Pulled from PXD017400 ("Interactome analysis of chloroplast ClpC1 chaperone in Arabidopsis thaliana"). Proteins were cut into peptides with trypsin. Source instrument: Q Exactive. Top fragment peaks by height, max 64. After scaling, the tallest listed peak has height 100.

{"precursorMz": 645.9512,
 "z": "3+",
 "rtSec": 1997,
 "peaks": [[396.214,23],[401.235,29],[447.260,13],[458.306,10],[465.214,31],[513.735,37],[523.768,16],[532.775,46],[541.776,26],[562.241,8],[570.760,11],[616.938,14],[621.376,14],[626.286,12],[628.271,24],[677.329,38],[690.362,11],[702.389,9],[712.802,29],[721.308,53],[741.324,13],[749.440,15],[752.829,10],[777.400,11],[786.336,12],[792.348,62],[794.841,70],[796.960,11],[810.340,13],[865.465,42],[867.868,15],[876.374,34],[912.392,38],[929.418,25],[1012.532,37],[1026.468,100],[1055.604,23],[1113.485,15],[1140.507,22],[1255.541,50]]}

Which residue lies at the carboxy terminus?
That is arginine (R).

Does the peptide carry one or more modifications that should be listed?
No, none.

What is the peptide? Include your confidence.
SPYFWDNPHDFEPER
Reliability: near certain, 99%

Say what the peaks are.
y7++ = 465.214, y8++ = 513.735, y9-NH3++ = 562.241, y9++ = 570.760, y14+++ = 616.938, y10++ = 628.271, y5+ = 677.329, y11-NH3++ = 712.802, y11++ = 721.308, y12-NH3++ = 786.336, y6+ = 792.348, y12++ = 794.841, y13-NH3++ = 867.868, y13++ = 876.374, y7-NH3+ = 912.392, y7+ = 929.418, y8+ = 1026.468, y9+ = 1140.507, y10+ = 1255.541